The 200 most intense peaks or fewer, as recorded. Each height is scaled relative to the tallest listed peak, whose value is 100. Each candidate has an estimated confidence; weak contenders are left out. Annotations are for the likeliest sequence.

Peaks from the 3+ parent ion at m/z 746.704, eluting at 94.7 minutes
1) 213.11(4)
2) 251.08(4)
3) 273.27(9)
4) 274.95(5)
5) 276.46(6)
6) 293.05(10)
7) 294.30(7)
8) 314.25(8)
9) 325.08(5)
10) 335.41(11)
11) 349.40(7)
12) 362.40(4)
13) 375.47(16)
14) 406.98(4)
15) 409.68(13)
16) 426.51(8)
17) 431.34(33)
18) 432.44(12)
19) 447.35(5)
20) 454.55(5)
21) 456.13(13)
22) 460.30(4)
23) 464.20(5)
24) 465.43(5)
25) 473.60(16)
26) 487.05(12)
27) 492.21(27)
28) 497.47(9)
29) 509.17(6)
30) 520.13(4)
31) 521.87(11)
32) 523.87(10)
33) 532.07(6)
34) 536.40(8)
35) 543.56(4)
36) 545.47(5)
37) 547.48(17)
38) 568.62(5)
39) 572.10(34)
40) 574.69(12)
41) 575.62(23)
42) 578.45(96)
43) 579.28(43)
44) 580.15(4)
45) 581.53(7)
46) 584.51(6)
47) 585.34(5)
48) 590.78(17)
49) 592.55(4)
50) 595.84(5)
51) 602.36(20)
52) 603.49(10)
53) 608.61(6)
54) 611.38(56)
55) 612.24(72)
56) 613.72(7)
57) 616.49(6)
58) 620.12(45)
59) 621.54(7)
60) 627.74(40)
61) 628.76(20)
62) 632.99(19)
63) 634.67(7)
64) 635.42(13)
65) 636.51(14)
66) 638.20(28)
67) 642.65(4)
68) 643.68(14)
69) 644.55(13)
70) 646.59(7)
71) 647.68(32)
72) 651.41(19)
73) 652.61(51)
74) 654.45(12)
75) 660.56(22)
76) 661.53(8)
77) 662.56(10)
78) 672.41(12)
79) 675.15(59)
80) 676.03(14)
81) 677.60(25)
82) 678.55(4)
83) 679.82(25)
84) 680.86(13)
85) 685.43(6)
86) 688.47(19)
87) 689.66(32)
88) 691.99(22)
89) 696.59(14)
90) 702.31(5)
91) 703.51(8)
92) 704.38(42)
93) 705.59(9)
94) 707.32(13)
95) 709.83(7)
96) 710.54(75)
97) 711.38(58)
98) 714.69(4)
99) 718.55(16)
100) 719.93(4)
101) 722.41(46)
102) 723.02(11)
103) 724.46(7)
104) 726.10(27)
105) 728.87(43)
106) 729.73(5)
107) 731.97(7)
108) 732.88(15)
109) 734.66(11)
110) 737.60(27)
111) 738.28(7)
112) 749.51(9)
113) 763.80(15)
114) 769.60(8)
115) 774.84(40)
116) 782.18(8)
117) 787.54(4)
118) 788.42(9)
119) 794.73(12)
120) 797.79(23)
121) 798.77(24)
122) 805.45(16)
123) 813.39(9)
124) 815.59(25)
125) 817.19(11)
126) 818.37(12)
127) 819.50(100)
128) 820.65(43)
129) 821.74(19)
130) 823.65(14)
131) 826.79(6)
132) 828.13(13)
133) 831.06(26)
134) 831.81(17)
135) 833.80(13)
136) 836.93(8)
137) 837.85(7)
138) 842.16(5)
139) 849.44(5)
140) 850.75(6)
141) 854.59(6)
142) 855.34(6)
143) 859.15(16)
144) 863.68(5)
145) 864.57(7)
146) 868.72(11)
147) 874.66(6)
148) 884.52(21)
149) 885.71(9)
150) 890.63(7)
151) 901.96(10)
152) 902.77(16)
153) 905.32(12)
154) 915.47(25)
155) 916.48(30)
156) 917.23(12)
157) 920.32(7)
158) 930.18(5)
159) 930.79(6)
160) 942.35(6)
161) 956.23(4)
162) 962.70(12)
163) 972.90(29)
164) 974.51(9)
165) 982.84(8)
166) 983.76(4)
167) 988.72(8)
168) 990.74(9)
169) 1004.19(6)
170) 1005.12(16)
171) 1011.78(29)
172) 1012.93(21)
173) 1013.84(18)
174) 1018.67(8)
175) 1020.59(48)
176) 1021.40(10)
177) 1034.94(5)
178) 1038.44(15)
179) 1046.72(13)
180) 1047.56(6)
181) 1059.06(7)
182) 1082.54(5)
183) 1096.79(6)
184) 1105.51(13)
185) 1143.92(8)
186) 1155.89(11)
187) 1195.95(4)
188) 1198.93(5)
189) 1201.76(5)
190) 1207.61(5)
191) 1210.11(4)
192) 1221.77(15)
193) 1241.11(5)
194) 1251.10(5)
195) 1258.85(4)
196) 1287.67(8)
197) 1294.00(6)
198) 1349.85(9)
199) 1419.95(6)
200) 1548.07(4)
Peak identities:
431.34 y3
432.44 y3 M+1
572.10 b10++
578.45 y4
579.28 y4 M+1
620.12 b11-H2O++
651.41 b6
677.60 y11++
710.54 b12++
774.84 b14++
794.73 y13++
819.50 y7
820.65 y7 M+1
831.06 b15++
915.47 y15++
1020.59 y17++
1046.72 b18++
Shortlist:
  VVPLNQSFQENYAGIFHFQ | 99%
Modifications: none
Share of listed intensity explained: 23%
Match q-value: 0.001
Protein match: Calpain-2 catalytic subunit (CAPN2, P17655)
Location: 124-142
Species: Homo sapiens
Observed mass: 2237.090 Da
Termini: one end was not made by the enzyme

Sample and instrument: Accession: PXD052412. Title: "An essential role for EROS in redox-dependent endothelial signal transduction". Material from Homo sapiens was analysed. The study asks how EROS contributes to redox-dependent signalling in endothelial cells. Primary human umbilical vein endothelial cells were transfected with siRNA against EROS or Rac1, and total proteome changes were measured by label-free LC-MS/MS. Sample conditions: strain: HUVEC; material: cells. Digestion: trypsin. The measurements used LTQ Orbitrap Elite as the mass spectrometer and CID for fragmentation. MS2 resolution: low (0.5 m/z tolerance).